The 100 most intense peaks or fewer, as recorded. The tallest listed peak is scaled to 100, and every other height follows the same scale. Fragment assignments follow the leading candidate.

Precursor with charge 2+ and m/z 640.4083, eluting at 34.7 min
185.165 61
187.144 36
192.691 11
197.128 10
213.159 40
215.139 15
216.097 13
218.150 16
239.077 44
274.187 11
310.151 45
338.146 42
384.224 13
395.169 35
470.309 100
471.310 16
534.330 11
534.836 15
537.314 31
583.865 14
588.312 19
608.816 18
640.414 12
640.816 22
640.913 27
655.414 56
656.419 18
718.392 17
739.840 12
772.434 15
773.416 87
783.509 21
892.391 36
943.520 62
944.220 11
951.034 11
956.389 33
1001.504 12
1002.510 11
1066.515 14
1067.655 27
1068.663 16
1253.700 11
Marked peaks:
185.165 a2+
213.159 b2+
218.150 y2+
384.224 b4+
534.330 y10++
583.865 y11++
655.414 y6+
656.419 y6+ isotope
783.509 y7+
1067.655 y10+
1068.663 y10+ isotope
Possible peptides:
1. IVGNIKPVLQAK (prob. 0.99)
Molecular formula: C59H106N16O15
Precursor error: -0.2 ppm
Intensity explained: 25%
Cleavages seen: 6 of 11
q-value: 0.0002
Observed mass: 1278.802 Da
Order not shown by the fragments: G3-N4, P7-Q10, A11-K12

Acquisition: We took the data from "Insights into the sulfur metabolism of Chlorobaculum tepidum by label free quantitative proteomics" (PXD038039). Derived from Chlorobaculum tepidum TLS. Sample conditions: material: extracellular sulfur globules; time: 20 hours post incubation. Enzymatic digestion was performed using trypsin. MS2 fragmentation method: HCD.